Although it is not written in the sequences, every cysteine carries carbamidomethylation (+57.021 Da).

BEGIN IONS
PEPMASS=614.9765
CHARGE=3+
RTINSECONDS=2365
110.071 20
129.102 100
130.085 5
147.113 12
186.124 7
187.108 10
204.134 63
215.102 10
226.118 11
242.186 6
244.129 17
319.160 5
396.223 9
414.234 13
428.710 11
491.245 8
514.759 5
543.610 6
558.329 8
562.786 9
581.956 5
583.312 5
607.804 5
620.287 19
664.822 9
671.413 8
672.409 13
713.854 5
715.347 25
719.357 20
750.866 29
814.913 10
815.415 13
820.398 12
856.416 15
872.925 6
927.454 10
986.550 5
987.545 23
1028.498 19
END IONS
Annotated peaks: y1+ +K at 147.113, y2+ +G at 204.134, y3+ +D at 319.160, y5+ +TA at 491.245, y6+ +E at 620.287, y7+ +V at 719.357, y8+ +H at 856.416, y8++ at 428.710, y9+ +A at 927.454, y10+ +T at 1028.498, y12++ +SV at 607.804, y13++ +N at 664.822, y14++ +T at 715.347, y15++ +A at 750.866, y16++ +K at 814.913, y16+++ at 543.610, y17+++ +D at 581.956, b2+ +VD at 215.102, b4+ +KA at 414.234, b11++ at 562.786, b16++ at 820.398, y1-H2O+ at 129.102, y1-NH3+ at 130.085, y2-H2O+ at 186.124, b4-H2O+ at 396.223, a2+ at 187.108, DK internal at 244.129, immonium H at 110.071, y16++ 13C at 815.415
Possible identities:
- VDKATNSVTAHVETADGK, 0.99
PTMs: none; Precursor error: -2.3 ppm; Intensity explained: 84%; Backbone bonds with an ion: 15 of 17; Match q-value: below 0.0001

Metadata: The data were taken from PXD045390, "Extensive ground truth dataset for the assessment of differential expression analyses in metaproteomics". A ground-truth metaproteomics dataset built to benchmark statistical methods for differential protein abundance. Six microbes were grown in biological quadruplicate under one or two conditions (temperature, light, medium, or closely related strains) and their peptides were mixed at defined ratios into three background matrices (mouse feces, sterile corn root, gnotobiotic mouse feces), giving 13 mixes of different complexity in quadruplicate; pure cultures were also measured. Cleaved with trypsin. Recorded with HCD fragmentation (instrument: Orbitrap Exploris 480).